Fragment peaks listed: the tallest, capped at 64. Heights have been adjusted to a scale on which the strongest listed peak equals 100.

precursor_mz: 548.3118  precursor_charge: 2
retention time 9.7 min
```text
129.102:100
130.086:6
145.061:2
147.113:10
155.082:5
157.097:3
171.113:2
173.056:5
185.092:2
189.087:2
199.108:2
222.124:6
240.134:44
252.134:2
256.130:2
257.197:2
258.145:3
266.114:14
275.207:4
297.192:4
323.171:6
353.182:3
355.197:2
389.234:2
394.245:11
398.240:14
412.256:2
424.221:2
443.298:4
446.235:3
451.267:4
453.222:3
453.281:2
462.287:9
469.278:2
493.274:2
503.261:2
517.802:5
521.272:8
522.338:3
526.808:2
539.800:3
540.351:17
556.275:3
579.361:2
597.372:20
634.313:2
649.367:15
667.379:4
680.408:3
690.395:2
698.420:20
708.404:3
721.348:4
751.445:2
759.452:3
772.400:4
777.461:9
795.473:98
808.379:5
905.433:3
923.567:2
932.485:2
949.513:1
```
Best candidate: [Carbamyl]-EKPTGPPAKK (confidence 0.99)
Elemental formula: C48H82N14O15; Calculated monoisotopic mass: 1094.6084 Da; Explained intensity: 71%; Source protein: Allograft inflammatory factor 1 (AIF1, P55008); Order not fixed by the main ion series: P7-A8
Fragment ions:
mz,ion
147.113,y1
275.207,y2
443.298,y4
540.351,y5
597.372,y6
698.420,y7
795.473,y8
398.240,y8++
923.567,y9
462.287,y9++
173.056,b1
556.275,b5
949.513,b9
129.102,y1-H2O
130.086,y1-NH3
257.197,y2-H2O
680.408,y7-H2O
777.461,y8-H2O
389.234,y8-H2O++
453.281,y9-H2O++
932.485,b9-NH3
145.061,a1
539.800,precursor-NH3++
155.082,int. GP
171.113,int. PT-CO
199.108,int. PT
252.134,int. GPP
256.130,int. PTG
297.192,int. PAK
323.171,int. GPPA
353.182,int. PTGP
394.245,int. PPAK
521.272,int. PTGPPA

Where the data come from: Origin (species): Homo sapiens. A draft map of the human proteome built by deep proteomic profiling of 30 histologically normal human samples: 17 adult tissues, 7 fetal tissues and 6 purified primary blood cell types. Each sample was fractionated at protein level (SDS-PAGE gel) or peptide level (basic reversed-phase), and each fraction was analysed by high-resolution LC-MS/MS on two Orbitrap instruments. The sample: clinical group: histologically normal; time: adult; material: monocytes; extract: basic reversed-phase peptide fractionation; method: basic reversed-phase fractionation, LTQ Orbitrap Elite; fraction: 03. Digestion was done with trypsin. Note that fragmentation was by HCD.